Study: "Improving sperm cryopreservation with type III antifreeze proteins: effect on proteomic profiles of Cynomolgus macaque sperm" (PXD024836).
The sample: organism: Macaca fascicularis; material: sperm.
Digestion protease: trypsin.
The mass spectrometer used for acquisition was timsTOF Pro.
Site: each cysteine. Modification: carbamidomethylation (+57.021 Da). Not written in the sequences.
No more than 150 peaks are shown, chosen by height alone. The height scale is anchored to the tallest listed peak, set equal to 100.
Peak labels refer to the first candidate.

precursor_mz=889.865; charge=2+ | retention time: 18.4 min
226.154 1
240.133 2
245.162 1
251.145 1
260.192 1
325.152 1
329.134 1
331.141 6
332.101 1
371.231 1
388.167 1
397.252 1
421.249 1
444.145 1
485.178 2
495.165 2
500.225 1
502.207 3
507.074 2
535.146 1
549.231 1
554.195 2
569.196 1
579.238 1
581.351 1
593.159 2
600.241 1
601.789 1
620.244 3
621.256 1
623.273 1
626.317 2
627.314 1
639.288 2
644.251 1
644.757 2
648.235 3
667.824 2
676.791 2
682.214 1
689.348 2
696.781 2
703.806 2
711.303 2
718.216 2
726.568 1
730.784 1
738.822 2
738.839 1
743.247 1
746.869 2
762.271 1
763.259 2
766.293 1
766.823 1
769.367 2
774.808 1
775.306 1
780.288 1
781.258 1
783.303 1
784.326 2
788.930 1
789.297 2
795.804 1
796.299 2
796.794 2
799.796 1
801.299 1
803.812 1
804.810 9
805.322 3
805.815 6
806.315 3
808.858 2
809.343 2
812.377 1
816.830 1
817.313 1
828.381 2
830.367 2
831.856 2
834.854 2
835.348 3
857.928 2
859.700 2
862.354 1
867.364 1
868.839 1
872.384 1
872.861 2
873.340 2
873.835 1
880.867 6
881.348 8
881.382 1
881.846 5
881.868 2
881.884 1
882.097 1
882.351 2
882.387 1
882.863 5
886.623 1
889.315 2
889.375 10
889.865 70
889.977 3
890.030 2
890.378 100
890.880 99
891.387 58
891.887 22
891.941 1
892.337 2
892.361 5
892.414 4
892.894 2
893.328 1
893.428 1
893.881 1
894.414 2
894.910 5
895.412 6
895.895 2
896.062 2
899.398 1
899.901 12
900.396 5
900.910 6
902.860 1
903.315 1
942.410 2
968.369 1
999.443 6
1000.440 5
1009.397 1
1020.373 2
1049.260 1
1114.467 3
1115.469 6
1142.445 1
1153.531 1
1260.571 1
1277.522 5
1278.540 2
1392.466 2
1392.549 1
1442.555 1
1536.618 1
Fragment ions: [(260.192, "y2+"), (397.252, "y3+"), (626.317, "y5+"), (828.381, "y7+"), (942.410, "y8+"), (999.443, "y9+"), (500.225, "y9++"), (1114.467, "y10+"), (1277.522, "y11+"), (804.810, "y14++"), (331.141, "b3+"), (388.167, "b4+"), (502.207, "b5+"), (780.288, "b7+"), (816.830, "b15++"), (549.231, "y10-NH3++"), (795.804, "y14-H2O++"), (796.299, "y14-NH3++"), (485.178, "b5-NH3+"), (648.235, "b6-NH3+"), (762.271, "b7-H2O+"), (763.259, "b7-NH3+"), (1020.373, "b10-H2O+"), (880.867, "precursor-H2O++"), (881.348, "precursor-NH3++"), (889.865, "precursor++"), (332.101, "int CGN"), (495.165, "int CGNY"), (796.794, "y14-NH3++ isotope"), (881.846, "precursor-NH3++ isotope"), (1000.440, "y9+ isotope")]
Peptide call: GLCGNYDGNSDNDHLK
Conf.: 0.99
Intensity explained: 24%
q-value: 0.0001
Peptide ends: one end was not made by the enzyme
Order not shown by the fragments: G1-L2, S10-D11, N12-D13